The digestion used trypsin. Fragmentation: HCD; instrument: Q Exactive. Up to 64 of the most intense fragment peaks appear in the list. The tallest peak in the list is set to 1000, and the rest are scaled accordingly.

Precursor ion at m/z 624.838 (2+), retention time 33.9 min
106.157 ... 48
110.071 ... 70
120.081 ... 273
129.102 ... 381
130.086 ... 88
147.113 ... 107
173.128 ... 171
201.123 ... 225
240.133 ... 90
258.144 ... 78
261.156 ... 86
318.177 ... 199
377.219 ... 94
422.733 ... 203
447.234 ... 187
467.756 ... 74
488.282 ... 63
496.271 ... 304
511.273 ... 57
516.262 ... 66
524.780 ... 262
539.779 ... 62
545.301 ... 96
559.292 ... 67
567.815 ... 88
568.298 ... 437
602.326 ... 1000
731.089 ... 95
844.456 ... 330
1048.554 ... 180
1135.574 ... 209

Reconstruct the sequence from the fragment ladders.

From precursor m/z 624.838 and charge 2+, the neutral mass comes to 1247.661 Da.

In the y series, reading runs from the C-terminus and begins at water plus a proton (19.018):
y1 147.113: +128.095 = K
y2 261.156: +114.043 = N
y3 318.177: +57.021 = G
y5 488.282: +170.105 = a gap that may be A + V, or G + L/I (this step gives no order)
y6 545.301: +57.019 = G
y7 602.326: +57.025 = G
y 844.456: +242.130 = a gap that may be E + L/I, or K + N (this step gives no order)
y 1048.554: +204.098 = a gap that may be F + G (this step gives no order)
y 1135.574: +87.020 = S
Delta mass, final y ion to intact peptide (MH+): 113.09 = L/I

Start at 1.007 (a proton) and follow the b series from the N-terminus:
b2 201.123: +200.116 = a gap that may be L/I + S, or T + V (this step gives no order)
b3 258.144: +57.021 = G

b 258.144 plus y 844.456 differs from the neutral mass plus two protons by 147.08 = F

Reading, N- to C-terminus: LSGF(242.130 Da)GG(170.105 Da)GNK (unresolved stretches are given as masses). Read L as L or I.

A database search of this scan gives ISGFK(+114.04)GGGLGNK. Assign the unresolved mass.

K(+114.04) accounts for the 242.130 gap (calc. 242.138).
GL accounts for the 170.105 gap (calc. 170.106).
Its calculated mass is 1247.662 Da, and the precursor gives 1247.661.

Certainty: 0.99
Fragment assignments:
  147.113 y1 +K
  261.156 y2 +N
  318.177 y3 +G
  488.282 y5 +GL
  545.301 y6 +G
  602.326 y7 +G
  844.456 y8 +K(+114.04)
  422.733 y8++
  496.271 y9++ +F
  1048.554 y10 +G
  524.780 y10++
  1135.574 y11 +S
  568.298 y11++
  201.123 b2 +IS
  258.144 b3 +G
  129.102 y1-H2O
  130.086 y1-NH3
  516.262 y10-NH3++
  559.292 y11-H2O++
  240.133 b3-H2O
  173.128 a2
  447.234 int. GFK(+114.04)
  120.081 immonium F